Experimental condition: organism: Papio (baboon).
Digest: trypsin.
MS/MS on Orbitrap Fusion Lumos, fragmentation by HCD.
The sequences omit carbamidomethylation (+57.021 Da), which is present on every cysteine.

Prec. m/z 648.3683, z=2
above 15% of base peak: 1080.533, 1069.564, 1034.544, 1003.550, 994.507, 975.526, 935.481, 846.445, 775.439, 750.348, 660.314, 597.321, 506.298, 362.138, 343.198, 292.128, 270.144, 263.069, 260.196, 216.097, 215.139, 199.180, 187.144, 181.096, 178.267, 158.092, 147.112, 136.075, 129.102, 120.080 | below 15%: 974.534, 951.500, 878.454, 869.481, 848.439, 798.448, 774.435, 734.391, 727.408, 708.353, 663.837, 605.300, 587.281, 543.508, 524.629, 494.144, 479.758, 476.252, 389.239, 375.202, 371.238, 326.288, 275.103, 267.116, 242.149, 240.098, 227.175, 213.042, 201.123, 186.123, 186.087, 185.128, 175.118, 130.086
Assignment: ILAEAAAEGVPVR
Confidence in the match: probable, 90%
Could also be: n/a
Modifications: none
Calculated mass: 1294.7245 Da
Precursor mass error: -1.9 ppm
Matched intensity: 11%
Bond coverage: 6 of 12
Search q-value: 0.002
From protein: Protein YIF1 (YIF1B, A0A0A0MVY3)
Observed mass: 1294.722 Da
Order not fixed by the main ion series: A3-E4, A7-V10, P11-V12
Peak identities: 175.118: y1; 371.238: y3; 727.408: y7; 798.448: y8; 869.481: y9; 1069.564: y11; 227.175: b2; 158.092: y1-17; 199.180: a2